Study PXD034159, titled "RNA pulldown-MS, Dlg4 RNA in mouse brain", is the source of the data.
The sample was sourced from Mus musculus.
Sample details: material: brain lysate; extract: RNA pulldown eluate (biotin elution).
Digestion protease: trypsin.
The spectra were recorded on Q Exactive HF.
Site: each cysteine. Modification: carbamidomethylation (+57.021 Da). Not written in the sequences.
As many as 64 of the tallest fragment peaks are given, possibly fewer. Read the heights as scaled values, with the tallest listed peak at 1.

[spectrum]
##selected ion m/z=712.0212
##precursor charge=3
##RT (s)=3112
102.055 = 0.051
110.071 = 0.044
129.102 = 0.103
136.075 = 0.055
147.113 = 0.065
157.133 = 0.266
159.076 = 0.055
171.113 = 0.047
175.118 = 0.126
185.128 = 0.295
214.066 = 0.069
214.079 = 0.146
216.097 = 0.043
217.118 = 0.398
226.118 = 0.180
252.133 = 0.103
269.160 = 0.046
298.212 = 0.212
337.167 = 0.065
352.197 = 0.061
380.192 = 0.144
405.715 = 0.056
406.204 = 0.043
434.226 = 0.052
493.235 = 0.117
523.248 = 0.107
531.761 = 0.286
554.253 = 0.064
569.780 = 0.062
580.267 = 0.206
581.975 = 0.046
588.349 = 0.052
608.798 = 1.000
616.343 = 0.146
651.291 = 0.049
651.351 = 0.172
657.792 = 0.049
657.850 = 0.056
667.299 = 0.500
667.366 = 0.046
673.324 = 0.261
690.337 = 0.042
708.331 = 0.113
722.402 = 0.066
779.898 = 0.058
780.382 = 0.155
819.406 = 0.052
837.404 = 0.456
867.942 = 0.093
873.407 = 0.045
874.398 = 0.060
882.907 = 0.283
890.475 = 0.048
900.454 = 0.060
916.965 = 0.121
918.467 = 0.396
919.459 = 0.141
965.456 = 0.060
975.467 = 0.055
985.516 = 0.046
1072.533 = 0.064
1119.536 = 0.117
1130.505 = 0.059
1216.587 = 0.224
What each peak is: int. TG = 159.076, int. GL = 171.113, y1 = 175.118, int. TGG = 216.097, int. PQ = 226.118, int. GPP = 252.133, int. PGPQ = 380.192, y4 = 406.204, y5 = 493.235, y11-NH3^2 = 523.248, y11^2 = 531.761, b7 = 554.253, y6 = 580.267, y13^2 = 608.798, y7 = 667.299, b9 = 708.331, y8 = 780.382, y18^2 = 819.406, y9 = 837.404, y19^2 = 867.942, a11 = 890.475, b11-H2O = 900.454, b11 = 918.467, y10 = 965.456, b13 = 1072.533, y12 = 1119.536, y13 = 1216.587
Interpretation: STGGPPGPGPLPGPQGLSSSSGSR
Match probability: 99%
Modified residues: none
Elemental formula: C89H144N28O33
Mass error: -1.5 ppm
Intensity explained: 55%
Backbone bonds with an ion: 15 of 23
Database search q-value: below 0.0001
Taxon: Mus musculus
Precursor neutral mass: 2133.042 Da
Order taken from the database: S1-P5, P8-G9, P10-L11, S21-S23